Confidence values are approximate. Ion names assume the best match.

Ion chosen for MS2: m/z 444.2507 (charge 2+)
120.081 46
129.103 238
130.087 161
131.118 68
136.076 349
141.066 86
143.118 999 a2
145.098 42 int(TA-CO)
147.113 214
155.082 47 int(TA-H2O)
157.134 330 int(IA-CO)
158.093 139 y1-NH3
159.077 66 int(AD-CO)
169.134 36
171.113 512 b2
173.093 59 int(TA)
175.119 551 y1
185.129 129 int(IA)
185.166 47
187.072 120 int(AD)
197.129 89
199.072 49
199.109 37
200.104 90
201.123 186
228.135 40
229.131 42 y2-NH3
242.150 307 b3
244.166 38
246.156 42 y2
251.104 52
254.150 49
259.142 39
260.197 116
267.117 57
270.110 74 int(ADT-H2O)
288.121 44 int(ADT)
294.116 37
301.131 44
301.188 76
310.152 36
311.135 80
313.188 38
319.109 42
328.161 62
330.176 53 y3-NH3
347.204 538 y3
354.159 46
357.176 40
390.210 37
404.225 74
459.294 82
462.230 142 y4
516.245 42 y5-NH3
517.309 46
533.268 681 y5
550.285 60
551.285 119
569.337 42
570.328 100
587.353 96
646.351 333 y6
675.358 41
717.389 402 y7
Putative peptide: GIAIADTAR (confidence 0.99)
Mods: none; Calculated mass: 886.4872 Da; Matched intensity: 63%; Bond coverage: 7 of 8; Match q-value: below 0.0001; Protein: LysR-family transcriptional regulator (PMI3695, B4EXP5); Location: 199-207; Protein's organism: Proteus mirabilis; Observed mass: 886.487 Da; Stretches of unproven order: G1-I2

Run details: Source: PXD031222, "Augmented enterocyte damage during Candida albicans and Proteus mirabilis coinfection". The study's record names Candida albicans and Proteus mirabilis HI4320. Recorded for this sample: strain: HI4320; medium: KBM cell culture medium; treatment: none (unconditioned medium); time: 5 h. Protease used: trypsin. Acquisition instrument: Q Exactive HF.